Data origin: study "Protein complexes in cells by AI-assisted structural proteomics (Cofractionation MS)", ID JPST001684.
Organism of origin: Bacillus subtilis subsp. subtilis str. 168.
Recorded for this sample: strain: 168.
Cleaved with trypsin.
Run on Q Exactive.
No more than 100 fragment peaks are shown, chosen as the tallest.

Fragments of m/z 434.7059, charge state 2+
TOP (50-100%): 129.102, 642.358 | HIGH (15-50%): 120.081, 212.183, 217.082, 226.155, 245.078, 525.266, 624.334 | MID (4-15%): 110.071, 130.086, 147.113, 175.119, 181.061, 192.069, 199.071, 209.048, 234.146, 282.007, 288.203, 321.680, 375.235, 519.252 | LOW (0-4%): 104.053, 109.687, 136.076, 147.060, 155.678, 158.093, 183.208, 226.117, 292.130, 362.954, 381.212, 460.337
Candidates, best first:
1. DEVGSFSK: very high, 99%
Formula: C37H57N9O15
Error: -0.2 ppm
Explained intensity: 53%
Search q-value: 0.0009
Assignments: y1 at 147.113, y2 at 234.146, y3 at 381.212, y5 at 525.266, y6 at 624.334, b2 at 245.078, y1-H2O at 129.102, y1-NH3 at 130.086, a2 at 217.082, int. GSF at 292.130, imm F at 120.081